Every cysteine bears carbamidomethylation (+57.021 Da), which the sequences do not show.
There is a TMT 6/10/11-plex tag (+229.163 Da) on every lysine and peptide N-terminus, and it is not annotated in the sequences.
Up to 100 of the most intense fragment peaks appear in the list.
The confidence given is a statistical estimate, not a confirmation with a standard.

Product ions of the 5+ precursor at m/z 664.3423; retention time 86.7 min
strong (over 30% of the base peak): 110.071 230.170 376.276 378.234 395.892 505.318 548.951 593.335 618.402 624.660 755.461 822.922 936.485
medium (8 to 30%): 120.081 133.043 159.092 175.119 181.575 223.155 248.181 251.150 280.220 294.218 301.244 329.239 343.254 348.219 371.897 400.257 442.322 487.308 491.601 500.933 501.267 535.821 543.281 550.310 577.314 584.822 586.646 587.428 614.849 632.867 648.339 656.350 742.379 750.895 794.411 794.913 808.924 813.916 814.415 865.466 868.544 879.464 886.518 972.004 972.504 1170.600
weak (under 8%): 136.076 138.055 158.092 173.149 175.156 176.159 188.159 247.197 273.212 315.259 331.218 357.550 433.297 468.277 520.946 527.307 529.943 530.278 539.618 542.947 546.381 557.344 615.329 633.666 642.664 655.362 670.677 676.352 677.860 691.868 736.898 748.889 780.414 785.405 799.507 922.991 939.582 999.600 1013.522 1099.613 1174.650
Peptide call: KPDRDDWESGLNAM[Oxidation]ECALHLEK
Chance of being right: 99%
Theoretical neutral mass: 3316.6789 Da
Mass error: -1.1 ppm
Share of listed intensity explained: 72%
Bonds covered: 17 of 21
Protein match: Ferritin heavy chain (Fth1, P09528)
Protein positions: 88-109
Protein's organism: Mus musculus
Order taken from the database: P2-D3, R4-D5, W7-E8, M14-E15
Peak labels:
imm H	110.071
imm C(cam)	133.043
imm W	159.092
int LH-CO	223.155
tag ion	230.170
int LH	251.150
b1++	294.218
b5+++	357.550
y1	376.276
y4++	378.234
b6+++	395.892
b3++	400.257
y2-H2O	487.308
b8+++	500.933
b8+++ isotope	501.267
y2	505.318
b5-NH3++	527.307
b9+++	529.943
b9+++ isotope	530.278
b5++	535.821
b10+++	548.951
y7++	550.310
b6-NH3++	584.822
b11+++	586.646
b1	587.428
b6++	593.335
y3	618.402
b12+++	624.660
b13+++	648.339
b7-NH3++	677.860
b8-NH3++	742.379
b8++	750.895
y4	755.461
b9-H2O++	785.405
b9++	794.411
b9++ isotope	794.913
b3	799.507
b10-H2O++	813.916
b10-NH3++	814.415
b10++	822.922
y5	868.544
b11++	879.464
b12++	936.485
y6	939.582
b13++	972.004
b13++ isotope	972.504
y7	1099.613

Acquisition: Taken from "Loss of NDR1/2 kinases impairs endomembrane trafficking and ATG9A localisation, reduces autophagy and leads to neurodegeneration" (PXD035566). Taxon: Mus musculus. Sample conditions: strain: C57BL/6J background; material: hippocampus; time: postnatal day 20; extract: total proteome (phospho-enrichment flow-through), high-pH reversed-phase fraction; tmt mix: 5 control and 5 Ndr1/2 double knockout hippocampi; fraction: high-pH fraction 4. Enzymatic digestion was performed using trypsin. Measured on Orbitrap Eclipse (HCD).